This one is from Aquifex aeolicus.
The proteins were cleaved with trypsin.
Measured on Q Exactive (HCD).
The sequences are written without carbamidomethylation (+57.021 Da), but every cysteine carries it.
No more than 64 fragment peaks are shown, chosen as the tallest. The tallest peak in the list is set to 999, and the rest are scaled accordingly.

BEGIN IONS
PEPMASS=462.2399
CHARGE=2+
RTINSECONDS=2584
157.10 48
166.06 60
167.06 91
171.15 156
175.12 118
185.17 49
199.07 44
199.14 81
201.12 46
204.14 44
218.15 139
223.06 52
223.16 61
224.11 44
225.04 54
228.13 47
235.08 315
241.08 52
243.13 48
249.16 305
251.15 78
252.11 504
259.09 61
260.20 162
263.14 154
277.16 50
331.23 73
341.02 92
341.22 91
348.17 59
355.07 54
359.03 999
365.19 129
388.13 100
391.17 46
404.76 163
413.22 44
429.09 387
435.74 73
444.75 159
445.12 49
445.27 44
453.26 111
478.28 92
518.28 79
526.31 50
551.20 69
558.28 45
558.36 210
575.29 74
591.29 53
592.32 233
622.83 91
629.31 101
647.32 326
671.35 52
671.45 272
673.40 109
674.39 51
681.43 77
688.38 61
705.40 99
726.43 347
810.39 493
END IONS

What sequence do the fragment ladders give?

The precursor sits at m/z 462.2399 with charge 2+, so the neutral mass is 922.465 Da.

y ions: C-terminus first, starting mass water plus a proton (19.018):
y2 260.20: +241.18 = a gap consistent with K + L/I
y4 518.28: +258.08 = perhaps E + E
y5 647.32: +129.04 = E
y6 810.39: +163.07 = Y
Subtract the last y ion from the whole peptide (MH+): 113.08 = L/I

That gives LYE[258.08][241.18]; these steps do not settle the rest. L = Leu or Ile.

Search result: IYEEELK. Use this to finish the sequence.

EE accounts for the 258.08 gap (calc. 258.085).
LK accounts for the 241.18 gap (calc. 241.179).
Whole peptide: calculated 922.465 Da, measured 922.465.

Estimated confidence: 0.95
What each peak is: {"810.39": "y6", "647.32": "y5", "249.16": "a2", "260.20": "y2", "629.31": "y5-H2O", "518.28": "y4", "277.16": "b2"}
Probable second peptide in the scan: NHILNLAK [z=2] - y2 218.15, b2 252.11, y3 331.23, b3 365.19, b4 478.28, y5 558.36, b5 592.32, y6 671.45, b6 705.40